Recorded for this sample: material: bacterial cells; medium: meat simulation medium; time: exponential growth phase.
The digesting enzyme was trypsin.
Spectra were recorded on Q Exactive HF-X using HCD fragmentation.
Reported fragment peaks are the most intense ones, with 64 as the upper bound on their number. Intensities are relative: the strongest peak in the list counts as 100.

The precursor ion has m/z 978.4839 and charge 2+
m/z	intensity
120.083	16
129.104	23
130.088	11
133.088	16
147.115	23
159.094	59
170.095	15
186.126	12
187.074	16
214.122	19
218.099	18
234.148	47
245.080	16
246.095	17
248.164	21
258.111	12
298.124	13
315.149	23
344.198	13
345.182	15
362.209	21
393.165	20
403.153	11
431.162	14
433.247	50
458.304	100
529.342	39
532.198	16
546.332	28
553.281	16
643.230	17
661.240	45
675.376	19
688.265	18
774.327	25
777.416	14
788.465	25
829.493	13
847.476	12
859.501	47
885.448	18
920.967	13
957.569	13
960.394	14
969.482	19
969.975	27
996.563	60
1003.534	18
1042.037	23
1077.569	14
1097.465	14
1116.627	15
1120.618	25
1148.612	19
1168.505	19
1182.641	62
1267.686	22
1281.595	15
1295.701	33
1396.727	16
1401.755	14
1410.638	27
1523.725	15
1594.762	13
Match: DATDEEIWHALEIAQSK - 80%; alternatively DATDEELWHALEIAQSK - 15%
The sequence fits with Ile and with Leu.
Fragment ions for the first candidate:
147.115	y(1)
234.148	y(2)
362.209	y(3)
433.247	y(4)
546.332	y(5)
675.376	y(6)
788.465	y(7)
859.501	y(8)
996.563	y(9)
1182.641	y(10)
777.416	y(13)²⁺
885.448	y(15)²⁺
920.967	y(16)²⁺
187.074	b(2)
403.153	b(4)
532.198	b(5)
661.240	b(6)
774.327	b(7)
1097.465	b(9)
1168.505	b(10)
1281.595	b(11)
1410.638	b(12)
1523.725	b(13)
1594.762	b(14)
129.104	y(1)-H2O
130.088	y(1)-NH3
344.198	y(3)-H2O
345.182	y(3)-NH3
643.230	b(6)-H2O
969.482	p-H2O²⁺
969.975	p-NH3²⁺
245.080	internal DE
159.094	W immonium